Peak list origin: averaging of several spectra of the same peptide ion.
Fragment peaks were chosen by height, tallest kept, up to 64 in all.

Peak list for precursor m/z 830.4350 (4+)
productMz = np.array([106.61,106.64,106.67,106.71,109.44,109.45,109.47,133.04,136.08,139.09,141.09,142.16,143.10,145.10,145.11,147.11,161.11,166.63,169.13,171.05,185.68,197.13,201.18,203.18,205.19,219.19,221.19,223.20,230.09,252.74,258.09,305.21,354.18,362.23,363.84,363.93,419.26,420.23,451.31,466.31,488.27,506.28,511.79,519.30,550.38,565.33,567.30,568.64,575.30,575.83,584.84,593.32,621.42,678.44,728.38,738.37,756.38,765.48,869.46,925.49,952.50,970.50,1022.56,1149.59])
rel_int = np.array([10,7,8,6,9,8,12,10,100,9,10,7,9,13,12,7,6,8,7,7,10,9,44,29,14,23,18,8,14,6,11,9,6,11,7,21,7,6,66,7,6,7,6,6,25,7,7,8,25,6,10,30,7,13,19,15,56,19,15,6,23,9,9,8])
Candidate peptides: {"[+304.2054]-GGSSYITYPVLRPQQAC[+57.0215]NPC[+57.0215]SGAVK[+304.2054]": "firm"}
PTMs: an iTRAQ 8-plex tag on the N-terminus, carbamidomethylation on C17, carbamidomethylation on C20 and an iTRAQ 8-plex tag on K25 | Elemental formula: C130[13C]14H232N40[15N]2O43S2 | Calculated monoisotopic mass: 3317.7110 Da | Explained intensity: 59% | Backbone bonds with an ion: 14 of 24 | Residues whose order the peaks leave open: Y8-N18
Peak identities: 133.04 [C(cam) immonium] | 136.08 [Y immonium] | 169.13 [int. PV-CO] | 197.13 [int. PV] | 230.09 [int. PC[+57.0215]-CO] | 258.09 [int. PC[+57.0215]] | 305.21 [intact tag] | 354.18 [int. PQQ] | 362.23 [b1] | 419.26 [b2] | 451.31 [y1] | 466.31 [int. PVLR] | 488.27 [b3-H2O] | 506.28 [b3] | 511.79 [y7^2] | 550.38 [y2] | 565.33 [a4] | 575.30 [b4-H2O] | 593.32 [b4] | 621.42 [y3] | 678.44 [y4] | 728.38 [a5] | 738.37 [b5-H2O] | 756.38 [b5] | 765.48 [y5] | 869.46 [b6] | 925.49 [y6] | 952.50 [b7-H2O] | 970.50 [b7] | 1022.56 [y7]

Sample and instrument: The biological source of the sample is Arabidopsis thaliana. Fragmentation by HCD.